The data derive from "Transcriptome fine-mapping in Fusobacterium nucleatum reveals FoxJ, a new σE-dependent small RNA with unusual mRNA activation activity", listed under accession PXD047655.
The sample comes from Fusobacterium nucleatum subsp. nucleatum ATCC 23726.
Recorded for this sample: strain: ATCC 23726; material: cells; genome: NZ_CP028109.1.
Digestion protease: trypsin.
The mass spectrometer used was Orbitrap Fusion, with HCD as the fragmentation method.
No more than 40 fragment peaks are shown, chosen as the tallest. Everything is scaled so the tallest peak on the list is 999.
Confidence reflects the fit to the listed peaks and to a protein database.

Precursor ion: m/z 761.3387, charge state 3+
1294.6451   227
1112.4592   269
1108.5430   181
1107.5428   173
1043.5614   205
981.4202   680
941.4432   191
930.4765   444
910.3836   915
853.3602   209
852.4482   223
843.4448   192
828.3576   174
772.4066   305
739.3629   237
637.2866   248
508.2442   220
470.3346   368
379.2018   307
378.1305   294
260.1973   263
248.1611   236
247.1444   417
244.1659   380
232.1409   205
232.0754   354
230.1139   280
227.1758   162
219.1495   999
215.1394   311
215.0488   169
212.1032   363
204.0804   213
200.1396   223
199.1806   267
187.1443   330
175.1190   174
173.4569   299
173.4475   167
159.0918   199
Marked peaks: [(248.1611, "y2+"), (379.2018, "y3+"), (508.2442, "y4+"), (637.2866, "y5+"), (853.3602, "y7+"), (910.3836, "y8+"), (981.4202, "y9+"), (1112.4592, "y10+"), (247.1444, "b2+"), (828.3576, "b7+"), (941.4432, "b8+"), (219.1495, "a2+"), (187.1443, "int(LT-CO)"), (212.1032, "int(TQ-H2O)"), (215.1394, "int(LT)"), (230.1139, "int(TQ)"), (378.1305, "int(FDD)")]
Call: FVFDDFGLTQMAGSEEEMTK [very strong, 99%]
Mods: none; Calculated mass: 2280.9919 Da; Error: +1.0 ppm; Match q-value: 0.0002; From protein: META domain protein (HMPREF0397_1592, D5REF7); Protein positions: 93-112; Organism: Fusobacterium nucleatum; Measured neutral mass: 2280.994 Da; Order not shown by the fragments: F1-V2, F3-G7, T9-Q10, S14-E15, T19-K20